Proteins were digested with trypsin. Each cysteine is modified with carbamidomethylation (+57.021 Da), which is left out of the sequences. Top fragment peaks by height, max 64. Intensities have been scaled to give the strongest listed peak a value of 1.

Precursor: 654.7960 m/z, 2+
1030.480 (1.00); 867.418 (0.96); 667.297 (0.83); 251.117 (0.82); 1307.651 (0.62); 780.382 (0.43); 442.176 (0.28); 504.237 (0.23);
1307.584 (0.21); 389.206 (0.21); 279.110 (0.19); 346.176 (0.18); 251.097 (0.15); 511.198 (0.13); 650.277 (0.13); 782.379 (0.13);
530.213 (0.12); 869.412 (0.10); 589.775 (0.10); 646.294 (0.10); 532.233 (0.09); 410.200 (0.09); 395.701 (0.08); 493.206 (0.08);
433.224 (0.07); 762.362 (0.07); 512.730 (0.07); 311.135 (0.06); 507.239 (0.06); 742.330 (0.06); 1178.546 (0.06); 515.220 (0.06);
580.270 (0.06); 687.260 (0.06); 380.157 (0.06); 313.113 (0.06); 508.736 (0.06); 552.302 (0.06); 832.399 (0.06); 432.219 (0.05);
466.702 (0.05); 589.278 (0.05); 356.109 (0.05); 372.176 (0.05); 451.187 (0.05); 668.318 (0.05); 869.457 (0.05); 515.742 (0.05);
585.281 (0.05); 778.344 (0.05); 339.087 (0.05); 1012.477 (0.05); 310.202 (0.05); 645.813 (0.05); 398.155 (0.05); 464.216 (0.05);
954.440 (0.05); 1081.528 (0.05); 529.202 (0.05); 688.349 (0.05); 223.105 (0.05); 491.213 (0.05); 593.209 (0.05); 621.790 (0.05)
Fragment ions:
* 389.206 = y4
* 504.237 = y5
* 667.297 = y6
* 780.382 = y7
* 867.418 = y8
* 1030.480 = y9
* 515.742 = y9^2
* 589.278 = y10^2
* 279.110 = b2
* 442.176 = b3
* 529.202 = b4
* 650.277 = y6-17
* 762.362 = y7-18
* 1012.477 = y9-18
* 507.239 = y9-17^2
* 580.270 = y10-18^2
* 511.198 = b4-18
* 251.117 = a2
* 646.294 = precursor-17^2
* 311.135 = int FY
Possible identities: {"MFYSIYDNGAK": 0.99}
Bonds covered: 7 of 10
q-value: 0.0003
Neutral mass: 1307.577 Da